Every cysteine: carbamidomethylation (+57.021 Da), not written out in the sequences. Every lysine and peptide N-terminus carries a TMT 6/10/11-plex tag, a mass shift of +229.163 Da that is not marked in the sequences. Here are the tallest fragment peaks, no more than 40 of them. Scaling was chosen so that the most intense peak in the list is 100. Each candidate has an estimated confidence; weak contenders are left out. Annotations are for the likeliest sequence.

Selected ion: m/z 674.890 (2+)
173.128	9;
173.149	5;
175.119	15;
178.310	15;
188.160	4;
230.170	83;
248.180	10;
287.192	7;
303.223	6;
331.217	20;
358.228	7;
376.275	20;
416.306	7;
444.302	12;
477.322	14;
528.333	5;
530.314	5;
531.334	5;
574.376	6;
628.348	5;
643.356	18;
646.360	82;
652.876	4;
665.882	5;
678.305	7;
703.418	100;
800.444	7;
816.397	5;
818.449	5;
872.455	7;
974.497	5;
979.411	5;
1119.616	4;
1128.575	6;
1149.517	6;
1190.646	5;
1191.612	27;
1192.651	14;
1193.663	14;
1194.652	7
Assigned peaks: 376.275 (y1), 477.322 (y2), 703.418 (y4), 818.449 (y5), 331.217 (b1), 444.302 (b2), 531.334 (b3), 646.360 (b4), 872.455 (b6), 628.348 (b4-H2O), 303.223 (a1), 416.306 (a2), 665.882 (prec-H2O++), 230.170 (tag ion)
Assignment: TLSDPETK
Confidence: 99%
Other possibilities: none in contention
Monoisotopic mass: 1347.7651 Da
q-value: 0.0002
Protein match: WD repeat-containing protein 1 (Wdr1, O88342)
Neutral mass: 1347.765 Da
Termini: one end was not made by the enzyme

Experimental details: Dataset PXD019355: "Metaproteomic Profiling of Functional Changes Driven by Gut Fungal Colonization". The biological source of the sample is Mus musculus. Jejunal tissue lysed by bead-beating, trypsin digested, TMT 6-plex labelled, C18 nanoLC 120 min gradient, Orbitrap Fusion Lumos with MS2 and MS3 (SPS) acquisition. Conditions of this sample: material: jejunal tissue. Digestion enzyme: trypsin. The peptide ions were fragmented by HCD; the mass spectrometer was Orbitrap Fusion Lumos.